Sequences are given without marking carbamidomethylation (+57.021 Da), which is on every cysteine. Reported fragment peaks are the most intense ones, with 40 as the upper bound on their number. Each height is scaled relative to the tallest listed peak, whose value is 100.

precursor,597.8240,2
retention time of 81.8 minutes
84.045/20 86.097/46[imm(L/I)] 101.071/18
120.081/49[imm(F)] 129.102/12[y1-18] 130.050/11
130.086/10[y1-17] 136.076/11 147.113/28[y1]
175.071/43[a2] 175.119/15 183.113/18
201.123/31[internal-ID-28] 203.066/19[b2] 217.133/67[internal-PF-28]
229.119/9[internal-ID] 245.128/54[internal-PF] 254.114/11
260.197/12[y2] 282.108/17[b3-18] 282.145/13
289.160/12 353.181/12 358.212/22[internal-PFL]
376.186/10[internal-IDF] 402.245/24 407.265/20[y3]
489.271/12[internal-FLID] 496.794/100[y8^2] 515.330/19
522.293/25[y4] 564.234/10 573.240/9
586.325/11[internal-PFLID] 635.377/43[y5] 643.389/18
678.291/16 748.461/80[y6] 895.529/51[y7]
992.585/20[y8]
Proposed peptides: {"DSPFLIDFLK": 0.99}
Mods: none | Elemental formula: C58H87N11O16 | Calculated monoisotopic mass: 1193.6332 Da | Error: +0.2 ppm | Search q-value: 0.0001 | From protein: Lipase maturation factor (PSYICH_LOCUS7248, A0A9P0GDQ7) | Protein positions: 571-580 | Organism: Psylliodes chrysocephalus | Neutral mass: 1193.633 Da | Residues whose order the peaks leave open: D1-S2

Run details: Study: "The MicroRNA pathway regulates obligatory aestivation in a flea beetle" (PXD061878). In terms of species, the sample is from Psylliodes chrysocephalus. Cleaved with trypsin. Setup: Q Exactive, HCD.